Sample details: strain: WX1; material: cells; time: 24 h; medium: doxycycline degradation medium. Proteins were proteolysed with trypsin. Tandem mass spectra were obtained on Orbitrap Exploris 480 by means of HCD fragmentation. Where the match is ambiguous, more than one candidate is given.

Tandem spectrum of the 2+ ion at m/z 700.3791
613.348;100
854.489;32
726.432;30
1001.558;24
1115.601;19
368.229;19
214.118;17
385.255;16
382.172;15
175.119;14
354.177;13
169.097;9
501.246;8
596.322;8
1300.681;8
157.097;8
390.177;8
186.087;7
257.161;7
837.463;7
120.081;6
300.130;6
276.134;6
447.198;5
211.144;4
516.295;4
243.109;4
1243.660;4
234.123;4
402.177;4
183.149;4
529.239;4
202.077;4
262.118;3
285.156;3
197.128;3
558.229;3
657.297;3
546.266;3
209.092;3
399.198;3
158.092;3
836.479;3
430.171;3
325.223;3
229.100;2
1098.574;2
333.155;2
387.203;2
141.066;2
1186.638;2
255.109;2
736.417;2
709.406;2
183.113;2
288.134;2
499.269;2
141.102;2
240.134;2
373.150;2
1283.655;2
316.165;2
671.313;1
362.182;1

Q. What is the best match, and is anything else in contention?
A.
* VGGANFQIPMPIR, 99%

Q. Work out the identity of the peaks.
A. 120.081 [imm F]; 157.097 [b(2)]; 158.092 [y(1)-NH3]; 175.119 [y(1)]; 183.149 [int(IP-CO)]; 186.087 [int(AN)]; 211.144 [int(IP)]; 214.118 [b(3)]; 229.100 [int(PM)]; 234.123 [int(NF-CO)]; 243.109 [int(GAN)]; 257.161 [a(4)]; 262.118 [int(NF)]; 276.134 [int(FQ)]; 285.156 [b(4)]; 300.130 [int(GGAN)]; 333.155 [int(ANF)]; 368.229 [y(3)-NH3]; 382.172 [b(5)-NH3]; 385.255 [y(3)]; 390.177 [int(NFQ)]; 399.198 [b(5)]; 499.269 [y(4)-NH3]; 516.295 [y(4)]; 529.239 [b(6)-NH3]; 546.266 [b(6)]; 596.322 [y(5)-NH3]; 613.348 [y(5)]; 657.297 [b(7)-NH3]; 709.406 [y(6)-NH3]; 726.432 [y(6)]; 837.463 [y(7)-NH3]; 854.489 [y(7)]; 1001.558 [y(8)]; 1098.574 [y(9)-NH3]; 1115.601 [y(9)]; 1186.638 [y(10)]; 1243.660 [y(11)]; 1283.655 [y(12)-NH3]; 1300.681 [y(12)]

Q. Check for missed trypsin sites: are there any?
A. Zero.

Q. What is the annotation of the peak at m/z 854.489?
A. Assignment for m/z 854.489: y(7), i.e. the last 7 residues (QIPMPIR), charge 1+.

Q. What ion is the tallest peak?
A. m/z 613.348 is due to y(5), that is, the last 5 residues (PMPIR), charge 1+.